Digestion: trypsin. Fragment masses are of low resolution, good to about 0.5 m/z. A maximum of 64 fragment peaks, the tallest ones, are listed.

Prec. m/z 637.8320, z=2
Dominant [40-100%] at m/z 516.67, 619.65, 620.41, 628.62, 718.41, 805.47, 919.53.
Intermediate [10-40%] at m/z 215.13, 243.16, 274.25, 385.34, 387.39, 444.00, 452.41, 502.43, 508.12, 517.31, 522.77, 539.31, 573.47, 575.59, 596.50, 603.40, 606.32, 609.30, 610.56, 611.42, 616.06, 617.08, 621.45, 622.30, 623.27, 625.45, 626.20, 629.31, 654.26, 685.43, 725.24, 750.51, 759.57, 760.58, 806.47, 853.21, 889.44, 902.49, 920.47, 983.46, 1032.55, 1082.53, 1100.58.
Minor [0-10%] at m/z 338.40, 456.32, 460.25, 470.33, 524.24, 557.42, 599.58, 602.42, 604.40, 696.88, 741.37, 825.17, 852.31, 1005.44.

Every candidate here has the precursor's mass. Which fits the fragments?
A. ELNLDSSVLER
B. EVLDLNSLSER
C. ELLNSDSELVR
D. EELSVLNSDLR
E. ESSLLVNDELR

Select C (ELLNSDSELVR). b and y ions matched: 9 for A, 3 for B, 15 for C, 4 for D and 3 for E.

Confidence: very high
Fragment ions:
215.13: a2
243.16: b2
274.25: y2
387.39: y3
460.25: y8++
470.33: b4
516.67: y9++
539.31: b5-H2O
557.42: b5
573.47: y10++
603.40: y5
604.40: y5 isotope
628.62: precursor-H2O++
718.41: y6
741.37: b7-H2O
805.47: y7
806.47: y7 isotope
902.49: y8-NH3
919.53: y8
920.47: y8 isotope
983.46: b9-H2O
1032.55: y9
1082.53: b10-H2O
1100.58: b10